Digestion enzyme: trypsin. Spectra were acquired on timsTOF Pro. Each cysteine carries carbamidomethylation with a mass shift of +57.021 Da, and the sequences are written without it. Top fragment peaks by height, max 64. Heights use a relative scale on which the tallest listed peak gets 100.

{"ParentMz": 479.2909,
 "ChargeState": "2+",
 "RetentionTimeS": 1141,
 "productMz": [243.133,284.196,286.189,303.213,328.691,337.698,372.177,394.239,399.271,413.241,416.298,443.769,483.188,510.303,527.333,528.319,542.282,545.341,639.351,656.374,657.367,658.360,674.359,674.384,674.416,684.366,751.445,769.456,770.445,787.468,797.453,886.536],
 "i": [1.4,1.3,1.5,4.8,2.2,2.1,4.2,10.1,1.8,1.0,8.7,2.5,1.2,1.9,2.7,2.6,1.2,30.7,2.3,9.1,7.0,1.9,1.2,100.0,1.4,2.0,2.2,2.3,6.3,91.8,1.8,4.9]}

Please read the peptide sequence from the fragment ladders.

A neutral mass of 956.567 Da follows from the precursor at m/z 479.2909 with charge 2+.

y-ion series, C-terminus onward, starting at 19.018 (water plus a proton):
y2 303.213: +284.195 = perhaps K + R (order unknown)
y3 416.298: +113.085 = L/I
y4 545.341: +129.043 = E
y5 674.384: +129.043 = E
y6 787.468: +113.084 = L/I
y7 886.536: +99.068 = V
End of the y ladder to MH+: 71.04 = A

b ladder as read from the N-terminus, with a proton (1.007) as the base:
b? 284.196: +283.189 = an open gap
b? 413.241: +129.045 = E
b? 542.282: +129.041 = E
End of the b ladder to MH+ - H2O: 397.28 = an open gap

Putting the steps together: AVLEEL<gap 284.195>. This is not a full sequence. Mass does not tell L from I, so L stands for either.

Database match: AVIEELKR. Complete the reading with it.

284.195: KR, 284.196 by calculation
The peptide's calculated mass is 956.565 Da.

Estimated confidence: very strong
Marked peaks: int. IE at 243.133; b3+ at 284.196; y2-NH3+ at 286.189; y2+ at 303.213; y5-H2O++ at 328.691; y5++ at 337.698; int. IEE at 372.177; y6++ at 394.239; y3-NH3+ at 399.271; b4+ at 413.241; y3+ at 416.298; y7++ at 443.769; y4-H2O+ at 527.333; y4-NH3+ at 528.319; b5+ at 542.282; y4+ at 545.341; y5-H2O+ at 656.374; y5+ at 674.384; y6-H2O+ at 769.456; y6-NH3+ at 770.445; y6+ at 787.468; y7+ at 886.536